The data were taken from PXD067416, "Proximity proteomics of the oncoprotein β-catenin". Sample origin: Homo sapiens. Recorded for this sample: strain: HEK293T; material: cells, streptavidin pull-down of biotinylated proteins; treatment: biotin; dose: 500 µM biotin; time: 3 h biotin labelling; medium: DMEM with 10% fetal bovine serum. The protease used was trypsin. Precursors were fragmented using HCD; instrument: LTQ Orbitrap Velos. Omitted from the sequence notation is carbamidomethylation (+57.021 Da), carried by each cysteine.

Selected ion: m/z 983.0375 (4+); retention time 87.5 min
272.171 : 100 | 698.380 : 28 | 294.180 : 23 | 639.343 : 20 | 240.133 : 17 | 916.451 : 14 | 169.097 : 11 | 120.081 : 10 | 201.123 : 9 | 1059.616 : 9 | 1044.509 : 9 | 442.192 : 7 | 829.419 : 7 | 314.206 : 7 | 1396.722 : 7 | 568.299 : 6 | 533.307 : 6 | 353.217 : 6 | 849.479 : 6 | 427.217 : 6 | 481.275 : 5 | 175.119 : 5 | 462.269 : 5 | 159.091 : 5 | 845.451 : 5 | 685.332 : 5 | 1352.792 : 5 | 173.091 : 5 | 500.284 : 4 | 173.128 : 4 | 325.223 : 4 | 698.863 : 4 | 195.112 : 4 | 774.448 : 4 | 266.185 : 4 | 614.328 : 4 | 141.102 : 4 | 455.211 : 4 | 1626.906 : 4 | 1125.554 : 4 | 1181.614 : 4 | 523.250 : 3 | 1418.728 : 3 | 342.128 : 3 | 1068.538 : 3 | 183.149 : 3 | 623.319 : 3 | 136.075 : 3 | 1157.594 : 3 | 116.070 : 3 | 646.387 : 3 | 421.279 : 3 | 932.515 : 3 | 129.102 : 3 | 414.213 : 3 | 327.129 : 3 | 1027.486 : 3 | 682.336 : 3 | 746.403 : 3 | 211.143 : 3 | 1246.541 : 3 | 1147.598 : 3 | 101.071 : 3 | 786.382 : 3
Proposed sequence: TVLWNPEDLIPLPIPKQDAVPPVPAALQSMPTLDPR
P(correct): 90%
Alternative assignments: nothing close
Elemental formula: C181H290N44O51S; Mass error: +0.9 ppm; Protein: Zinc finger CCCH domain-containing protein 4 (ZC3H4, Q9UPT8); Location: 976-1011
What each peak is:
272.171 : 100 (y2+) | 698.380 : 28 (y6+) | 294.180 : 23 (int(VPP)) | 639.343 : 20 (int(PKQDAV)) | 240.133 : 17 (int(PAA)) | 916.451 : 14 (y8+) | 169.097 : 11 (int(PA)) | 120.081 : 10 (none) | 201.123 : 9 (b2+) | 1059.616 : 9 (none) | 1044.509 : 9 (y9+) | 442.192 : 7 (none) | 829.419 : 7 (y7+) | 314.206 : 7 (b3+) | 1396.722 : 7 (y13+) | 568.299 : 6 (int(PEDLI)) | 533.307 : 6 (int(PPVPAA)) | 353.217 : 6 (int(PAAL)) | 849.479 : 6 (none) | 427.217 : 6 (int(PTLD)) | 481.275 : 5 (int(PAALQ)) | 175.119 : 5 (y1+) | 462.269 : 5 (int(PPVPA)) | 159.091 : 5 (immonium W) | 845.451 : 5 (y16++) | 685.332 : 5 (none) | 1352.792 : 5 (none) | 173.091 : 5 (none) | 500.284 : 4 (b4+) | 173.128 : 4 (a2+) | 325.223 : 4 (none) | 698.863 : 4 (y13++) | 195.112 : 4 (int(PP)) | 774.448 : 4 (none) | 266.185 : 4 (none) | 614.328 : 4 (b5+) | 141.102 : 4 (int(PA-CO)) | 455.211 : 4 (int(PEDL)) | 1626.906 : 4 (none) | 1125.554 : 4 (none) | 1181.614 : 4 (b10+) | 523.250 : 3 (none) | 1418.728 : 3 (none) | 342.128 : 3 (int(PED)) | 1068.538 : 3 (b9+) | 183.149 : 3 (int(IP-CO)) | 623.319 : 3 (none) | 136.075 : 3 (none) | 1157.594 : 3 (y10+) | 116.070 : 3 (none) | 646.387 : 3 (none) | 421.279 : 3 (int(IPLP)) | 932.515 : 3 (none) | 129.102 : 3 (none) | 414.213 : 3 (int(LWN)) | 327.129 : 3 (none) | 1027.486 : 3 (y9-NH3+) | 682.336 : 3 (none) | 746.403 : 3 (none) | 211.143 : 3 (int(IP)) | 1246.541 : 3 (none) | 1147.598 : 3 (none) | 101.071 : 3 (immonium Q) | 786.382 : 3 (none)